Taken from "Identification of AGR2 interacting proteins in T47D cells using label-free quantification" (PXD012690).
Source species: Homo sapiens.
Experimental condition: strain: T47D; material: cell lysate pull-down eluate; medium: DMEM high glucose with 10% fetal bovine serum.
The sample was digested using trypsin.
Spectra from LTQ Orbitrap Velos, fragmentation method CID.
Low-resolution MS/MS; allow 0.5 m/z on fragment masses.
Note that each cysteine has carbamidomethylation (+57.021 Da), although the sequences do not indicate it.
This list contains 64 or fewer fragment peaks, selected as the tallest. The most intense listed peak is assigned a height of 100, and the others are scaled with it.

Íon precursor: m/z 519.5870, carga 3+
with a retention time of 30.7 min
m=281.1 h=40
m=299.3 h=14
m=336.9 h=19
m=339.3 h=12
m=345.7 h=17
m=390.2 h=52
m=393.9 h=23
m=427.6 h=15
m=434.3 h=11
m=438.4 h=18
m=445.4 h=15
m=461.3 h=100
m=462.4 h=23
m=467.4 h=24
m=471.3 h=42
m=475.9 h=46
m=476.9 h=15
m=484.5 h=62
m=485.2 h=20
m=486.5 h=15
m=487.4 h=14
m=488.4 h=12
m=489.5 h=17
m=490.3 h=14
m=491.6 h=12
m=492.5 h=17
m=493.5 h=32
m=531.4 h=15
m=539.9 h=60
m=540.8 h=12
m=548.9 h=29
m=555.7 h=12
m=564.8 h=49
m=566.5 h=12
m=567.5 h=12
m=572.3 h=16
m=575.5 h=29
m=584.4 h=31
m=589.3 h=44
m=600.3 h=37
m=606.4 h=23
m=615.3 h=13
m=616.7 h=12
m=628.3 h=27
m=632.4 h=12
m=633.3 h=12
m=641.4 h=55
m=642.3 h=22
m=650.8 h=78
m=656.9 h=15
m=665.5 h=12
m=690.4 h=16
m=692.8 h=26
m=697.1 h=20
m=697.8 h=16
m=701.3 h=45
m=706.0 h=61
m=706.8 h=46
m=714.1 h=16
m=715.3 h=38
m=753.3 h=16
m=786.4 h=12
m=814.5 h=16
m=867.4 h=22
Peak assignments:
m/z 390.2: y3 +TNR
m/z 461.3: y4 +A
m/z 589.3: y5 +Q
m/z 690.4: y6 +T
m/z 345.7: y6^2
m/z 641.4: y11^2
m/z 715.3: y12^2 +F
m/z 606.4: b5
m/z 753.3: b6 +F
m/z 867.4: b7 +N
m/z 434.3: b7^2
m/z 548.9: b9^2 +TQ
m/z 584.4: b10^2 +A
m/z 462.4: y4 iso1
Hits:
1. KFESNFNTQATNR [high, 99%]
Modified residues: none
Calculated mass: 1555.7379 Da
Precursor error: +0.8 ppm
Share of listed intensity explained: 28%
Backbone bonds with an ion: 8 of 12
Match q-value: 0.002
Source protein: Lysozyme C (LYZ, P00698)
Protein's organism: Gallus gallus
Precursor neutral mass: 1555.739 Da
Peptide ends: one end was not made by the enzyme
Order not shown by the fragments: E3-N5, T11-R13